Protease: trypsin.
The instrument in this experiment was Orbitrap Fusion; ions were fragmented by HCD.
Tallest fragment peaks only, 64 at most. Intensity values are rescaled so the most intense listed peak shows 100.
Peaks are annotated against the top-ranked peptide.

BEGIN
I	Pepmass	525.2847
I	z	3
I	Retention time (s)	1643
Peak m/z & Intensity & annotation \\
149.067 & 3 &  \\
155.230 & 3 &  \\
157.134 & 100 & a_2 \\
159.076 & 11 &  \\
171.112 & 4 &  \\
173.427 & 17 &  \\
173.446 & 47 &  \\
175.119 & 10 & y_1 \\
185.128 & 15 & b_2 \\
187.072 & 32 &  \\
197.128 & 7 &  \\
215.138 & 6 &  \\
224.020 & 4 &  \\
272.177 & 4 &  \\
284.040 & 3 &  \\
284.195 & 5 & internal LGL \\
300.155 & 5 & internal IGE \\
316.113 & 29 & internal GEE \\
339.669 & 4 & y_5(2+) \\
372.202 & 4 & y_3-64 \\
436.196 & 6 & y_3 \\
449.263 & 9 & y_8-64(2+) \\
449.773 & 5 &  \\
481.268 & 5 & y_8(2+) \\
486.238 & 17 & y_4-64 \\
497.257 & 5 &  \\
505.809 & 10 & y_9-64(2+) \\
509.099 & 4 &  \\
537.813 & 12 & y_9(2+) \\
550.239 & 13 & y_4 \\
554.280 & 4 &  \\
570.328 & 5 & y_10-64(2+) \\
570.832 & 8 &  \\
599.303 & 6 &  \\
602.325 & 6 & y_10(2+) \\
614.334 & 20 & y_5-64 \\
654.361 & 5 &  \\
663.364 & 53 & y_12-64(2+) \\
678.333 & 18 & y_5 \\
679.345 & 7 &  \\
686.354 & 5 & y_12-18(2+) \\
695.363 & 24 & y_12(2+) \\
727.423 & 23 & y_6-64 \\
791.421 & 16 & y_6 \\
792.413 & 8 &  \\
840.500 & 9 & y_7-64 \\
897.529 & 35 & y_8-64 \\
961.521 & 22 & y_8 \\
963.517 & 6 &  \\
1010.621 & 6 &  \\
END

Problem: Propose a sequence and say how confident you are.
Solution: AIGEELGLLKNNM[+15.9949]R, probability 99%

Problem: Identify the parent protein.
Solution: P-type Ca(2+) transporter (CD630_16370, Q186J2), residues 593 to 606.

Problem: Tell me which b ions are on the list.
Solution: b2.